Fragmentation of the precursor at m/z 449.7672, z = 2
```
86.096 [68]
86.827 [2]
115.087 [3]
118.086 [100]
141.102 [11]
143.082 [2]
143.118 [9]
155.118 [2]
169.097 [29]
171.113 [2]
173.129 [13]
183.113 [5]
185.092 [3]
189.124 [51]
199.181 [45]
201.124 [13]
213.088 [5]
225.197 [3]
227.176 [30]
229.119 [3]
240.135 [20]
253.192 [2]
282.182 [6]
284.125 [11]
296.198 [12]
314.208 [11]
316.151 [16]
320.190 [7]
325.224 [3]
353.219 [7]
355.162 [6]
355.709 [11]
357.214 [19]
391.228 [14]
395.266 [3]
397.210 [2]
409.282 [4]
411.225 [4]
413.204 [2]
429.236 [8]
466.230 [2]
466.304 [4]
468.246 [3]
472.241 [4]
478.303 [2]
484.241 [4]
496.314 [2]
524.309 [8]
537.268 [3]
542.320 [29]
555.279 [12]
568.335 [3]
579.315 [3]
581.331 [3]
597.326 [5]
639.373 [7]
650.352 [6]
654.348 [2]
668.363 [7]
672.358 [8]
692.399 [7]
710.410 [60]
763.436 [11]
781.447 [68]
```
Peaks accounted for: 118.086 is y1 +V, 189.124 is y2 +A, 357.214 is y4 +PA, 472.241 is y5 +D, 672.358 is y7 +SL, 227.176 is b2 +LL, 314.208 is b3 +S, 542.320 is b5 +LD, 639.373 is b6 +P, 710.410 is b7 +A, 781.447 is b8 +A, 171.113 is y2-H2O, 654.348 is y7-H2O, 296.198 is b3-H2O, 409.282 is b4-H2O, 524.309 is b5-H2O, 692.399 is b7-H2O, 763.436 is b8-H2O, 199.181 is a2, 115.087 is AA-CO internal, 141.102 is PA-CO internal, 143.082 is AA internal, 169.097 is PA internal, 173.129 is LS-CO internal, 183.113 is LS-H2O internal, 185.092 is DP-CO internal, 201.124 is LS internal, 213.088 is DP internal, 229.119 is LD internal, 240.135 is PAA internal, 284.125 is DPA internal, 316.151 is SLD internal, 355.162 is DPAA internal, 397.210 is LDPA internal, 413.204 is SLDP internal, 429.236 is LSLD internal, 86.096 is imm(L/I)
ID: LLSLDPAAV
Match probability: 0.99
PTMs: none
Mass error: +3.0 ppm
Intensity explained: 84%
Backbone bonds with an ion: 7 of 8
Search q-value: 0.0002
Protein match: DNA-dependent protein kinase catalytic subunit (PRKDC, P78527)
Protein's organism: Homo sapiens
Order not fixed by the main ion series: none

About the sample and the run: Taxonomy: Homo sapiens. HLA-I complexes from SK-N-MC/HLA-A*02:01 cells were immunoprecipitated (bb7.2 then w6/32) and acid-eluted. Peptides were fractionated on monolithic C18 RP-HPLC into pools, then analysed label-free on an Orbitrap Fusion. The sample: run type: fraction series; strain: SK-N-MC expressing HLA-A*02:01; material: cells; health: Ewing sarcoma; treatment: interferon gamma; dose: 100 IU/mL; time: 24 h; extract: HLA class I peptides (bb7.2 immunoprecipitation); fraction: 4. No enzymatic digestion preceded the measurement of these peptides. MS2 spectra: HCD, acquired on Orbitrap Fusion.